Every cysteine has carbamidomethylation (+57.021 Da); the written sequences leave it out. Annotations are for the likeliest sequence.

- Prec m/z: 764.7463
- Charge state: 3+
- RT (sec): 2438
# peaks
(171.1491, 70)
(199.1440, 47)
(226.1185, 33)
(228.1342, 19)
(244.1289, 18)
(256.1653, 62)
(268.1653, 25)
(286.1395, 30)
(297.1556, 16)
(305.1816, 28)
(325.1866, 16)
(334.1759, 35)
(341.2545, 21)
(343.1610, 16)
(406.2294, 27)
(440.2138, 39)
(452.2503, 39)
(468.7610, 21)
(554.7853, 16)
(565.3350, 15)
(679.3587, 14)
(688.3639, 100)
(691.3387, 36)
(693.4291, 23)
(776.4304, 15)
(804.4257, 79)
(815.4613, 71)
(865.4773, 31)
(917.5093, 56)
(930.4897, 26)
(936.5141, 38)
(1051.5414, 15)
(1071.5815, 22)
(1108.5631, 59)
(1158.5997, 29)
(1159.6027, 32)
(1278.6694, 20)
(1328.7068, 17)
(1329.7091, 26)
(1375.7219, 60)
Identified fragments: 305.1816: y3 +GTK; 452.2503: y4 +F; 565.3350: y5 +I; 693.4291: y6 +K; 865.4773: y8 +GD; 936.5141: y9 +A; 468.7610: y9++; 1051.5414: y10 +D; 1108.5631: y11 +G; 554.7853: y11++; 1278.6694: y13 +GL; 1375.7219: y14 +P; 688.3639: y14++; 228.1342: b2 +LN; 343.1610: b3 +D; 691.3387: b6 +KGY; 804.4257: b7 +I; 917.5093: b8 +I; 1071.5815: b10 +PG; 679.3587: y14-H2O++; 776.4304: a7; 244.1289: int(DK); 268.1653: int(IPG); 286.1395: int(LGD); 325.1866: int(PGLG); 334.1759: int(GYI); 440.2138: int(PGLGD)
Top hit: LNDKGYIIPGLGDAGDKIFGTK
Probability correct: 99%
Modified residues: none | Error: +0.4 ppm | Cleavages seen: 15 of 21 | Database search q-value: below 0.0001 | Protein's organism: Aliivibrio salmonicida | Precursor neutral mass: 2291.217 Da
Looks chimeric with: VVGIDIDPQAITASK (2+, m/z 763.93): 199.1440: b2; 256.1653: b3; 406.2294: y4; 815.4613: y8; 930.4897: y9; 1158.5997: y11; 1328.7068: y13

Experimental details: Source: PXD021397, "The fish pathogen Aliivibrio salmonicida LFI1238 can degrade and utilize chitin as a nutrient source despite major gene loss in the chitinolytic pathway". Species sampled: Aliivibrio salmonicida LFI1238. Conditions of this sample: strain: LFI1238; medium: minimal medium with 1% beta-chitin as sole carbon source; time: mid-exponential phase. Cleaved with trypsin. Spectra were acquired by HCD fragmentation; the instrument was Q Exactive.